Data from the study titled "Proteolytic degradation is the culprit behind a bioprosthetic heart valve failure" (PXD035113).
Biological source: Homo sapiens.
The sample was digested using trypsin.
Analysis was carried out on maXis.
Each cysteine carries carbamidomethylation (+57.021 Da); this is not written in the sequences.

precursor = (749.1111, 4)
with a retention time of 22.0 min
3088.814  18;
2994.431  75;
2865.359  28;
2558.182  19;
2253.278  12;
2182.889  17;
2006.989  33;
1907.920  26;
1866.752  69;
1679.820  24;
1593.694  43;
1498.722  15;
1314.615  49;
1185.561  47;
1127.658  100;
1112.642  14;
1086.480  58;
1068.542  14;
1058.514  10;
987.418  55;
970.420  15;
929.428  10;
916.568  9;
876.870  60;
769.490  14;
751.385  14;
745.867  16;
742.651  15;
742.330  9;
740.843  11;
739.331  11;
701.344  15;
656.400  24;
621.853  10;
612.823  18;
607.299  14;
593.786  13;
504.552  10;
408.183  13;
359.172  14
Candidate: KEEYGHNEVVEYDCNPNFIINGPKK
Confidence: near certain, 99%
Modified residues: only the fixed ones
Chemical formula: C132H197N35O43S
Mass error: +4.3 ppm
Share of listed intensity explained: 62%
Backbone bonds with an ion: 12 of 24
Species: Homo sapiens
Fragment matches:
  1127.658 y10
  1866.752 b15
  876.870 b14++
  1086.480 b9
  987.418 b8
  1314.615 b11
  1185.561 b10
  2006.989 y17
  2865.359 y24
  1907.920 y16
  656.400 y6
  1679.820 y14
  1498.722 y13-H2O
  1068.542 y18++
  769.490 y7
  359.172 PNF internal
  739.331 b12++
  916.568 y8